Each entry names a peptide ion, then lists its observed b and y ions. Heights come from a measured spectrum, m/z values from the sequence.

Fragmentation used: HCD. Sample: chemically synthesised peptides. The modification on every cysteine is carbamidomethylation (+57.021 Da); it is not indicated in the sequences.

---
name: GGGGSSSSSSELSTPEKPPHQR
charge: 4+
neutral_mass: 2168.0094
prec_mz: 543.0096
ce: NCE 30
mz_array: [494.770, 634.342, 588.810, 645.352, 545.294, 753.389, 330.182, 840.421, 709.873, 796.905, 381.722, 880.328, 115.050, 883.937, 537.289, 988.532, 317.675, 762.437, 172.072, 229.093, 316.125, 446.243, 927.453, 363.865, 891.480, 175.119, 531.606]
intensity_array: [100, 58, 55, 30, 24, 19, 17, 16, 14, 14, 12, 11, 10, 8, 8, 8, 7, 6, 6, 5, 5, 4, 4, 3, 2, 2, 2]
ion: ["y8 2+", "y5", "y10 2+", "y11 2+", "y9 2+", "y13 2+", "y8 3+", "y15 2+", "y12 2+", "y14 2+", "y6 2+", "b11", "b2", "y16 2+", "y4", "y8", "y5 2+", "y6", "b3", "b4", "b5", "y7 2+", "y17 2+", "y9 3+", "y7", "y1", "y14 3+"]

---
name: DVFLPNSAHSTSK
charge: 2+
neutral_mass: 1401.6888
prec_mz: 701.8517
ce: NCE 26
mz_array: [928.448, 362.171, 464.728, 215.103, 594.804, 521.270, 475.255, 1041.532, 1188.601, 147.113, 831.396, 422.225, 559.283, 717.353, 335.193, 981.479, 644.338, 234.145, 572.308]
intensity_array: [100, 67, 24, 16, 14, 14, 10, 9, 6, 4, 3, 3, 2, 2, 1, 1, 1, 1, 1]
ion: ["y9", "b3", "y9 2+", "b2", "y11 2+", "y10 2+", "b4", "y10", "y11", "y1", "y8", "y4", "y5", "y7", "y3", "b9", "y12 2+", "y2", "b5"]

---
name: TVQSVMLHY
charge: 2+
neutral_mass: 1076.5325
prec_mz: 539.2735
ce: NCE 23
mz_array: [877.424, 201.123, 439.215, 749.365, 563.265, 329.182, 319.140, 662.333, 432.224, 182.081, 488.750, 416.214, 448.737, 515.282, 331.670, 976.492, 646.323, 759.407]
intensity_array: [100, 62, 57, 52, 26, 18, 14, 13, 12, 12, 6, 4, 3, 2, 2, 1, 1, 1]
ion: ["y7", "b2", "y7 2+", "y6", "y4", "b3", "y2", "y5", "y3", "y1", "y8 2+", "b4", "b8 2+", "b5", "y5 2+", "y8", "b6", "b7"]